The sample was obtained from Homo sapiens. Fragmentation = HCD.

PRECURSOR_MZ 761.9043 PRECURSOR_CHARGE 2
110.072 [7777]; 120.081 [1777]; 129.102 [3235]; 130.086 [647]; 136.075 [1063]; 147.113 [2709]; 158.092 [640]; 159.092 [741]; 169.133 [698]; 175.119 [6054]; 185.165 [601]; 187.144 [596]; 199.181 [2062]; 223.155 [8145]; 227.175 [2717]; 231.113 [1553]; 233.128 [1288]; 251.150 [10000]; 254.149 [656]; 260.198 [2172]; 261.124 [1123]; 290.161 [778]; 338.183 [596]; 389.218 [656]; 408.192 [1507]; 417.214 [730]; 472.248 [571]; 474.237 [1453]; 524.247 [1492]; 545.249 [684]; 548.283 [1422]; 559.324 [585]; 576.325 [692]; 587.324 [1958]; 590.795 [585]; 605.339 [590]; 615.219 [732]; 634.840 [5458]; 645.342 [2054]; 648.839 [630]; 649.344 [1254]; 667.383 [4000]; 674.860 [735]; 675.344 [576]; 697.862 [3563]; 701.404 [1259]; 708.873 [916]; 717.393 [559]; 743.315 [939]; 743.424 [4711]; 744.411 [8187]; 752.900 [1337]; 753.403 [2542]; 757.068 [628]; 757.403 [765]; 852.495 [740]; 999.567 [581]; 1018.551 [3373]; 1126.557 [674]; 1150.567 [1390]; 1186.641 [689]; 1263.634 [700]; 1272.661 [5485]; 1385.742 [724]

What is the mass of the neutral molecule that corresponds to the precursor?
1521.794 Da, calculated as (m/z − 1.00728) × 2.

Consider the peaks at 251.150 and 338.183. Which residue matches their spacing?
The interval measures 87.033 and matches serine (S), residue mass 87.032.

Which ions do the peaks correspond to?
147.113: y1 +K; 260.198: y2 +I; 667.383: y5 +PYF; 852.495: y7 +GK; 999.567: y8 +F; 1272.661: y11 +SGE; 1385.742: y12 +L; 251.150: b2 +HL; 338.183: b3 +S; 524.247: b5 +GE; 129.102: y1-H2O; 130.086: y1-NH3; 223.155: a2; 752.900: prec-H2O 2+; 753.403: prec-NH3 2+; 233.128: int. PY-CO; 261.124: int. PY; 389.218: int. KPY; 408.192: int. PYF; 110.072: Imm-H; 120.081: Imm-F; 136.075: Imm-Y

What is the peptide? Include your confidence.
{"HLSGEFGKPYFIK": "99%"}

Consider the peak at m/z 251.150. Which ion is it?
Peak at m/z 251.150, assigned b2: the first 2 residues (HL), charge 1+.

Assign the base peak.
You are looking at b2 at m/z 251.150, which corresponds to the first 2 residues (HL), charge 1+.